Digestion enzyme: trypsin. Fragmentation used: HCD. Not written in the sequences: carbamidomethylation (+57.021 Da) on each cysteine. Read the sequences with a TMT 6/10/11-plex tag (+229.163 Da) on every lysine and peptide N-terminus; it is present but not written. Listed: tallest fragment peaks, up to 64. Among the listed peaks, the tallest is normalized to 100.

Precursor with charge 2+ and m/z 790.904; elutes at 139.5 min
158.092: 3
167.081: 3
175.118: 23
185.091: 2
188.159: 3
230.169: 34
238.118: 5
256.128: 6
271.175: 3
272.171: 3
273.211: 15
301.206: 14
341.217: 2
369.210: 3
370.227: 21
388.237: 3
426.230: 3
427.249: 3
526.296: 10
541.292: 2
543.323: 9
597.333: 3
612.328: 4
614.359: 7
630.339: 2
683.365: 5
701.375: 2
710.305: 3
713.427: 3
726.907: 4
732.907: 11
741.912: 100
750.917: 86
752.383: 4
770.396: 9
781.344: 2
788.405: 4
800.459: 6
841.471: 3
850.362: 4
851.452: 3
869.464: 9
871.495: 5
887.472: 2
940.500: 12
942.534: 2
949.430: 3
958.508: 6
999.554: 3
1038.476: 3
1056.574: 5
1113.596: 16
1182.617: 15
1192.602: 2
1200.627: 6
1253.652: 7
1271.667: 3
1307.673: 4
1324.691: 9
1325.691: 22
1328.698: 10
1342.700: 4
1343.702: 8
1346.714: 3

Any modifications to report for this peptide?
Yes, list phosphorylation on S2.

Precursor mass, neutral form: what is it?
The m/z less the proton mass (1.00728), all multiplied by 2, is 1579.793 Da.

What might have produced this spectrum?
AS(+79.97)GGGAASVAPSALR [0.99]

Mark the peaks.
m/z 158.092: y1-NH3
m/z 167.081: internal-PS-H2O
m/z 175.118: y1
m/z 185.091: internal-PS
m/z 230.169: intact tag
m/z 238.118: internal-APS-H2O
m/z 256.128: internal-APS
m/z 271.175: y2-NH3
m/z 273.211: a1
m/z 301.206: b1
m/z 369.210: internal-PSAL
m/z 370.227: b2-H3PO4
m/z 427.249: b3-H3PO4
m/z 526.296: y5-NH3
m/z 541.292: b5-H3PO4
m/z 543.323: y5
m/z 597.333: y6-NH3
m/z 612.328: b6-H3PO4
m/z 614.359: y6
m/z 683.365: b7-H3PO4
m/z 710.305: b6
m/z 713.427: y7
m/z 741.912: prec-H3PO4++
m/z 770.396: b8-H3PO4
m/z 781.344: b7
m/z 800.459: y8
m/z 850.362: b8-H2O
m/z 869.464: b9-H3PO4
m/z 871.495: y9
m/z 940.500: b10-H3PO4
m/z 942.534: y10
m/z 949.430: b9-H2O
m/z 999.554: y11
m/z 1038.476: b10
m/z 1056.574: y12
m/z 1113.596: y13
m/z 1182.617: y14-H3PO4

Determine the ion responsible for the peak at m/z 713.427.
m/z 713.427 corresponds to y7, i.e. the last 7 residues (VAPSALR), charge 1+.

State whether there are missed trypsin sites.
Missed sites: 0.